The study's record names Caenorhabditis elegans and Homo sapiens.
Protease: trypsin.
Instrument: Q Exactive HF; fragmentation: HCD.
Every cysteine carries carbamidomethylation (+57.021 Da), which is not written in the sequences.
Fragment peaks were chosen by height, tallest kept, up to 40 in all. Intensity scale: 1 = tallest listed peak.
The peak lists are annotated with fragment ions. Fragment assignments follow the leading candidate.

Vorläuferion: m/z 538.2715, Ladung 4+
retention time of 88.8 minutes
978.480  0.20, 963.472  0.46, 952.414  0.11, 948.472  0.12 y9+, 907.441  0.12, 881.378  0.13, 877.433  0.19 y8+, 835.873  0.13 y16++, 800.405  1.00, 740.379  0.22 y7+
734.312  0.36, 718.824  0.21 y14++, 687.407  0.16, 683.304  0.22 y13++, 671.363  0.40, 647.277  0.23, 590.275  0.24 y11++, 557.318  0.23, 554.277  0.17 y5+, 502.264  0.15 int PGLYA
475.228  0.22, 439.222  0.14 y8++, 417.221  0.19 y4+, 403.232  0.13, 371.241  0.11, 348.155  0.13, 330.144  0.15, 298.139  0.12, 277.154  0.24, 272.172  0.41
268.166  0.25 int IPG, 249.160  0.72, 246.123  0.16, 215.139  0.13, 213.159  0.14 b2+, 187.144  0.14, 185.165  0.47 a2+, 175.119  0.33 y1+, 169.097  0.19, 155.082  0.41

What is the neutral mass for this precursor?
Result 2149.057 Da; calc: (m/z − 1.00728) × 4.

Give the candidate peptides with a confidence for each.
* VIPGLYAAGECAAHSVHGANR [99%]
Probable co-eluting peptide: ITPSYVAFSGDQGDR [z=3] - 215.139 (b2+); 475.228 (y4+); 647.277 (y6+); 881.378 (y8+); 952.414 (y9+)